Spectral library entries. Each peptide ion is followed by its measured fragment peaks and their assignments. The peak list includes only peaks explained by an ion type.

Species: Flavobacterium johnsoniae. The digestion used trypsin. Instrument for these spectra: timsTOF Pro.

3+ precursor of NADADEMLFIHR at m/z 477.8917
[251.152 6.7] "internal IH"
[295.149 14.8] "y2-NH3"
[312.177 18.1] "y2"
[398.217 3.2] "internal FIH"
[425.262 32.0] "y3"
[522.256 3.8] "y8-NH3^2"
[572.331 100.0] "y4"
[599.189 4.6] "b6-NH3"
[629.282 5.0] "b11^2"
[685.416 59.0] "y5"
[816.455 30.5] "y6"
[945.508 10.1] "y7"
[1060.515 20.2] "y8"
[1246.599 9.5] "y10"
Posterior probability: 0.99